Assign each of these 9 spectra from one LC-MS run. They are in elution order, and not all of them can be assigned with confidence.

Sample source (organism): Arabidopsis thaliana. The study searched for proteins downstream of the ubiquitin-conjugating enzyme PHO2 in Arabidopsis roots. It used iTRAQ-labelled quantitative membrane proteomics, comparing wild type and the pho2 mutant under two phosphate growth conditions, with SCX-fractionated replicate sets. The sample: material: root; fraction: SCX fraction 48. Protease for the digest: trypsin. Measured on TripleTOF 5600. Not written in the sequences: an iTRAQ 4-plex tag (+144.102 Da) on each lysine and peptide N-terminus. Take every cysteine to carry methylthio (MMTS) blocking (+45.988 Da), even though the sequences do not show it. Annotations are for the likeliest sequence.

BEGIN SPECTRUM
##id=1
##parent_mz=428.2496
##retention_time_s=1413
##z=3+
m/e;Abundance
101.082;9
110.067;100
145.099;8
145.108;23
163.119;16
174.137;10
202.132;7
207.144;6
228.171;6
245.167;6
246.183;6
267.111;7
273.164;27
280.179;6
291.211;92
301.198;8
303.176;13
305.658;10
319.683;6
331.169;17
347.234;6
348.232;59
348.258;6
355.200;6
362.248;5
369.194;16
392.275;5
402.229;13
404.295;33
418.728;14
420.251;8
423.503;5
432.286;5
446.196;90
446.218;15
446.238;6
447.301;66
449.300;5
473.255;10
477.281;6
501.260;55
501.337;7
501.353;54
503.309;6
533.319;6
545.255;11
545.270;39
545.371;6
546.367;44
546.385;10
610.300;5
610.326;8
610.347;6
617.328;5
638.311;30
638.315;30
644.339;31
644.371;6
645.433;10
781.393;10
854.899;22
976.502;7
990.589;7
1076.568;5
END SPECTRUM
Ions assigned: 291.211 -> y1, 404.295 -> y2, 501.353 -> y3, 202.132 -> b1, 331.169 -> b2, 446.196 -> b3, 545.270 -> b4, 644.339 -> b5, 781.393 -> b6, 174.137 -> a1, 303.176 -> a2, 145.108 -> tag ion
Sequence: GEDVVHPLK via the M+1 peak
Reliability: fairly confident
Alternatives: none found
Chemical formula: C52[13C]6H96N14[15N]2O16
Monoisotopic mass: 1280.7332 Da
Backbone bonds with an ion: 8 of 8

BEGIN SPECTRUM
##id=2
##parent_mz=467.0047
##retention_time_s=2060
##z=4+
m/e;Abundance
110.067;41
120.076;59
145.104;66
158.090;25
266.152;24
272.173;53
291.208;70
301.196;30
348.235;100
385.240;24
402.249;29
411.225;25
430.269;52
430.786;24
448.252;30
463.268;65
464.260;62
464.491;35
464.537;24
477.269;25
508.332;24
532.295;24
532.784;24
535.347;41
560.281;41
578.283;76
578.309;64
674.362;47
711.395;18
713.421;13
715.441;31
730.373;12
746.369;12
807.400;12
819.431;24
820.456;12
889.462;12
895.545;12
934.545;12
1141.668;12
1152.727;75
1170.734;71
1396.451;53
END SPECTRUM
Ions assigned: none made
Sequence: no reliable match

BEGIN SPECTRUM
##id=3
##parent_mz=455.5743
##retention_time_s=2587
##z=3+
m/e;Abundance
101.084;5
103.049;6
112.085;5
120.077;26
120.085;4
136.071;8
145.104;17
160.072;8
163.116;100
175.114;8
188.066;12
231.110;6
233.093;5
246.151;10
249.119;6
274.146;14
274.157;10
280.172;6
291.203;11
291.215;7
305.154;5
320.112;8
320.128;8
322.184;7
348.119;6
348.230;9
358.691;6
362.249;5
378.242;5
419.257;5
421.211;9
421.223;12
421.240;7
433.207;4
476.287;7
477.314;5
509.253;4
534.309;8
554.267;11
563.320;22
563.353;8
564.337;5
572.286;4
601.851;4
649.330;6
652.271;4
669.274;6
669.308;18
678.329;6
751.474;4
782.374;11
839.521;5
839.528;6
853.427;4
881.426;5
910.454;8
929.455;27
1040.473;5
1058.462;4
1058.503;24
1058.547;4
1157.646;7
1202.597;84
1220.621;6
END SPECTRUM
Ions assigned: 291.215 -> y1, 358.691 -> y4++, 274.157 -> b1, 421.223 -> b2, 534.309 -> b3, 649.330 -> b4
Sequence: EFLDFYDK
Reliability: tentative
Alternatives: none found

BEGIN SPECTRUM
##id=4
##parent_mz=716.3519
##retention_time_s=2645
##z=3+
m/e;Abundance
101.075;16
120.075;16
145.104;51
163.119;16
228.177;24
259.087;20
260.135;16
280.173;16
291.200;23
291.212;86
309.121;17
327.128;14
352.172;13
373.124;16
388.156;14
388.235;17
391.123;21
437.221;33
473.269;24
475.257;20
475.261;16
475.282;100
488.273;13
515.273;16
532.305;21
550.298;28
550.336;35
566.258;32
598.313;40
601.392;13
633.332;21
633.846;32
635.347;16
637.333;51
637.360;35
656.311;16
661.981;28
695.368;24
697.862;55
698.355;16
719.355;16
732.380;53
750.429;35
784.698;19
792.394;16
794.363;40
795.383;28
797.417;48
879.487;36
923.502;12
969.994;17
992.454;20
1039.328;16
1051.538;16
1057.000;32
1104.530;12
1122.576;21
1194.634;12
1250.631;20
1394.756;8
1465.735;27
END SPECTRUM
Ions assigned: none made
Sequence: unknown

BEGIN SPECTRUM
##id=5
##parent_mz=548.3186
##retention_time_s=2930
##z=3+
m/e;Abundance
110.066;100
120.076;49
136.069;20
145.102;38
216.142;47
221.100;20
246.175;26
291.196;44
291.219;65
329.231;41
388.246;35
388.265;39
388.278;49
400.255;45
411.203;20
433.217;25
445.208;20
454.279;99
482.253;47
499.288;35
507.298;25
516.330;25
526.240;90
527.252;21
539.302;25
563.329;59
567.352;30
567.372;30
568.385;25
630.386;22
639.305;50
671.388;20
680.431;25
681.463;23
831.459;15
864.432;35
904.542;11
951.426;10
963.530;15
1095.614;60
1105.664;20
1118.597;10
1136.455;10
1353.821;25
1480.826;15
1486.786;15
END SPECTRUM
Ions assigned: 291.219 -> y1, 454.279 -> y2, 567.372 -> y3, 526.240 -> b3, 864.432 -> b6, 482.253 -> b7++
Sequence: HEDLPQVLLYK
Reliability: leaning
Alternatives: none found

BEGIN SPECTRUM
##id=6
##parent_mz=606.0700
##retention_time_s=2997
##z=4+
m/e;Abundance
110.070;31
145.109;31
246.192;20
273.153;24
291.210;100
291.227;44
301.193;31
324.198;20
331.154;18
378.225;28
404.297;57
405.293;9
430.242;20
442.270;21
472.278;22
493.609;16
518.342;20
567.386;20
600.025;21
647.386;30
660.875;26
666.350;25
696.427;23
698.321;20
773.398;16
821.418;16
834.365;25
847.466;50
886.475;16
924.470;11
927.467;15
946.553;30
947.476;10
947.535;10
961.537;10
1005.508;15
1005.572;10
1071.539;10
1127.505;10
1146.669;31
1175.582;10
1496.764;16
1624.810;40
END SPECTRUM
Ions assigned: 291.210 -> y1, 404.297 -> y2, 518.342 -> y3, 647.386 -> y4, 324.198 -> y4++, 834.365 -> b6, 947.476 -> b7, 145.109 -> tag ion
Sequence: QLSMDDLTKPVEEENIK
Reliability: leaning
Alternatives: none found

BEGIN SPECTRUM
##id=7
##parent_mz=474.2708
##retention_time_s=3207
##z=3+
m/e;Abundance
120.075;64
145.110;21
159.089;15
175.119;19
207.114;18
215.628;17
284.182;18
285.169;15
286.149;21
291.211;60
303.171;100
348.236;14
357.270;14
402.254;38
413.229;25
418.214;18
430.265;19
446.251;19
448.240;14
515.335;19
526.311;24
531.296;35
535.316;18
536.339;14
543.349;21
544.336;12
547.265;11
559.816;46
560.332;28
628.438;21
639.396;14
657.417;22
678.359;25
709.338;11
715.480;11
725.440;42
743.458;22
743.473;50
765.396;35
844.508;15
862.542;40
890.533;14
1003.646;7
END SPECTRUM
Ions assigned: 175.119 -> y1, 531.296 -> y4, 678.359 -> y5, 765.396 -> y6, 215.628 -> b2++, 743.458 -> b5, 890.533 -> b6, 559.816 -> b8++, 285.169 -> y2-H2O, 286.149 -> y2-NH3, 413.229 -> b2-NH3, 207.114 -> b2-NH3++, 526.311 -> b3-NH3, 639.396 -> b4-NH3, 725.440 -> b5-H2O, 402.254 -> a2, 515.335 -> a3, 145.110 -> tag ion
Sequence: REILSFLDQR
Reliability: fairly confident
Alternatives: none found
Chemical formula: C60[13C]3H105N18[15N]O18
Monoisotopic mass: 1419.7956 Da
Precursor error: -3.5 ppm
Backbone bonds with an ion: 6 of 9
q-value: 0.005

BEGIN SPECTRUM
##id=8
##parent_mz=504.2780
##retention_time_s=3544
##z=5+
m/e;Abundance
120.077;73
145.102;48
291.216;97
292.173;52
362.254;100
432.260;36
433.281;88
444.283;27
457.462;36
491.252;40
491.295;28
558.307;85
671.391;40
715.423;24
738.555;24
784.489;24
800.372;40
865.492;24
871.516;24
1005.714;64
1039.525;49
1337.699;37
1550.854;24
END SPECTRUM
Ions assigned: none made
Sequence: unidentified

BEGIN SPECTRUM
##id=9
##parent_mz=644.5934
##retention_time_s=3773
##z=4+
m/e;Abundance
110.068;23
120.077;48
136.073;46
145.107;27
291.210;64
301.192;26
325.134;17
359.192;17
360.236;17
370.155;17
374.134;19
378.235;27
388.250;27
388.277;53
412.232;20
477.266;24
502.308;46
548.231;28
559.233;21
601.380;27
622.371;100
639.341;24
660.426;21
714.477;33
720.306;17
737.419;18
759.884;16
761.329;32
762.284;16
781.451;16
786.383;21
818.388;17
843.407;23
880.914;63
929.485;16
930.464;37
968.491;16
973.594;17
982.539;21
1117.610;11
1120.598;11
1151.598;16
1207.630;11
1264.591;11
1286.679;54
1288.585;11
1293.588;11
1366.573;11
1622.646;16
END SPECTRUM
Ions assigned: none made
Sequence: none found